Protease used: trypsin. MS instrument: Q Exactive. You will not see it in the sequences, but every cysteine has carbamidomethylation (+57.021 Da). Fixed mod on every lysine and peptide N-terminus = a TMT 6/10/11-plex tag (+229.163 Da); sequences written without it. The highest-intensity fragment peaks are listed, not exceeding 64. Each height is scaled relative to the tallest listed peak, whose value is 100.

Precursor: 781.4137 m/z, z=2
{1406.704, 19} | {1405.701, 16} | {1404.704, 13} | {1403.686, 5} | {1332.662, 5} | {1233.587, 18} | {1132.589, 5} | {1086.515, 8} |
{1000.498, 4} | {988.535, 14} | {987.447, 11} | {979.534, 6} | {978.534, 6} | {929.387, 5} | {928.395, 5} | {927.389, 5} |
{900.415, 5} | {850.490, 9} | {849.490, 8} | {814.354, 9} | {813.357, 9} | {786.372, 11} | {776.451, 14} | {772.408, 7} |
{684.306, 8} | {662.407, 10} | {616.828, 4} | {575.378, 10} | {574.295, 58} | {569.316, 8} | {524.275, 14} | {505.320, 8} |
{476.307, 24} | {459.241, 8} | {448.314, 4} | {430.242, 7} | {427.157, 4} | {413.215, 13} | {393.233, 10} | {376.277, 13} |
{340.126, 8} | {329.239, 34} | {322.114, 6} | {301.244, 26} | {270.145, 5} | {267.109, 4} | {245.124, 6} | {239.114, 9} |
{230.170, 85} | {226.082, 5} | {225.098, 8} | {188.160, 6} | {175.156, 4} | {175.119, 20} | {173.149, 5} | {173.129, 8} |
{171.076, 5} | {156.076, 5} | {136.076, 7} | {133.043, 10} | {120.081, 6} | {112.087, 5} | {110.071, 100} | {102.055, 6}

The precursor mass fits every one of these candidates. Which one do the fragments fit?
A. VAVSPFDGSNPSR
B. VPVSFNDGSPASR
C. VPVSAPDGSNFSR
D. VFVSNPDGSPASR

D (VFVSNPDGSPASR). Count the b and y ions that match: 3 for A, 7 for B, 3 for C and 15 for D.

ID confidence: 0.99
Matched peaks:
imm. R-NH3: 112.087
imm. F: 120.081
y_1+: 175.119
cleaved tag: 230.170
y_2-NH3+: 245.124
a_1+: 301.244
b_1+: 329.239
y_4-NH3+: 413.215
y_4+: 430.242
a_2+: 448.314
b_2+: 476.307
y_6+: 574.295
b_3+: 575.378
b_4+: 662.407
prec-H2O++: 772.408
b_5+: 776.451
y_8+: 786.372
y_9+: 900.415
y_10+: 987.447
b_7+: 988.535
y_11+: 1086.515
b_9+: 1132.589
y_12+: 1233.587